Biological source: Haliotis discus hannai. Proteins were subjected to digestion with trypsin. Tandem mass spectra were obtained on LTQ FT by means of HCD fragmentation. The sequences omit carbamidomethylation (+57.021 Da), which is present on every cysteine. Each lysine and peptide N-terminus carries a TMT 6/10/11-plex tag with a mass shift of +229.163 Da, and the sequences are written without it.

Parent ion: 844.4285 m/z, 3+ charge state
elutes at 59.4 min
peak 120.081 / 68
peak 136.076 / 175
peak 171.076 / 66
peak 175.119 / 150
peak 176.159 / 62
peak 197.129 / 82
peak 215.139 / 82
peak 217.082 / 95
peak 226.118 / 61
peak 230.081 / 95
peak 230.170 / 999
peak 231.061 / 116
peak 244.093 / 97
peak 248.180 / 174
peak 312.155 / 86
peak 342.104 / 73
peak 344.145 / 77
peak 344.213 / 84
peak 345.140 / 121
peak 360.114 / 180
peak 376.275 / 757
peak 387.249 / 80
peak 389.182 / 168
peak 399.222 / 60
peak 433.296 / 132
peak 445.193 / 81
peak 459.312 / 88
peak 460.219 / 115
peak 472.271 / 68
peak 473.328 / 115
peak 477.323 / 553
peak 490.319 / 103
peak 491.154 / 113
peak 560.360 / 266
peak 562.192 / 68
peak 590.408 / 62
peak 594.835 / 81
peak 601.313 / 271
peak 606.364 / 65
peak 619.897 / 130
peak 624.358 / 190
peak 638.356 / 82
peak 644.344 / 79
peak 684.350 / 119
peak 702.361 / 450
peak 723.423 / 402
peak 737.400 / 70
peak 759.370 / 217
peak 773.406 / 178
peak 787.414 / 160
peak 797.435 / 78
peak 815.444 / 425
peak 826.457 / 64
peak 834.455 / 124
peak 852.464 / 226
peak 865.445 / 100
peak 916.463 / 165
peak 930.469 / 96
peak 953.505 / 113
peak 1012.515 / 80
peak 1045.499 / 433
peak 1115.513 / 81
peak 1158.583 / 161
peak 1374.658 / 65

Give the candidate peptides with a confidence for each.
NQETIN[Deamidated]DLTDQLEYM[Oxidation]TK - 99%

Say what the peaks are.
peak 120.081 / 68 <?>
peak 136.076 / 175 <immonium Y>
peak 171.076 / 66 <?>
peak 175.119 / 150 <?>
peak 176.159 / 62 <?>
peak 197.129 / 82 <internal TI-H2O>
peak 215.139 / 82 <internal TI>
peak 217.082 / 95 <internal TD>
peak 226.118 / 61 <?>
peak 230.081 / 95 <?>
peak 230.170 / 999 <tag ion>
peak 231.061 / 116 <internal N[Deamidated]D>
peak 244.093 / 97 <internal DQ>
peak 248.180 / 174 <?>
peak 312.155 / 86 <?>
peak 342.104 / 73 <?>
peak 344.145 / 77 <internal IN[Deamidated]D>
peak 344.213 / 84 <b1>
peak 345.140 / 121 <internal TDQ>
peak 360.114 / 180 <?>
peak 376.275 / 757 <y1>
peak 387.249 / 80 <?>
peak 389.182 / 168 <?>
peak 399.222 / 60 <?>
peak 433.296 / 132 <?>
peak 445.193 / 81 <internal TIN[Deamidated]D>
peak 459.312 / 88 <y2-H2O>
peak 460.219 / 115 <?>
peak 472.271 / 68 <b2>
peak 473.328 / 115 <?>
peak 477.323 / 553 <y2>
peak 490.319 / 103 <?>
peak 491.154 / 113 <?>
peak 560.360 / 266 <y3-CH4SO>
peak 562.192 / 68 <?>
peak 590.408 / 62 <?>
peak 594.835 / 81 <?>
peak 601.313 / 271 <b3>
peak 606.364 / 65 <?>
peak 619.897 / 130 <?>
peak 624.358 / 190 <y3>
peak 638.356 / 82 <?>
peak 644.344 / 79 <?>
peak 684.350 / 119 <b4-H2O>
peak 702.361 / 450 <b4>
peak 723.423 / 402 <y4-CH4SO>
peak 737.400 / 70 <?>
peak 759.370 / 217 <?>
peak 773.406 / 178 <?>
peak 787.414 / 160 <y4>
peak 797.435 / 78 <b5-H2O>
peak 815.444 / 425 <b5>
peak 826.457 / 64 <?>
peak 834.455 / 124 <?>
peak 852.464 / 226 <y5-CH4SO>
peak 865.445 / 100 <?>
peak 916.463 / 165 <y5>
peak 930.469 / 96 <b6>
peak 953.505 / 113 <?>
peak 1012.515 / 80 <y6-NH3>
peak 1045.499 / 433 <b7>
peak 1115.513 / 81 <?>
peak 1158.583 / 161 <b8>
peak 1374.658 / 65 <b10>

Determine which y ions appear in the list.
y1, y2, y3, y4 and y5.

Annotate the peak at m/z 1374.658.
Ion: b10. m/z: 1374.658. Corresponds to the first 10 residues (NQETINDLTD), charge 1+.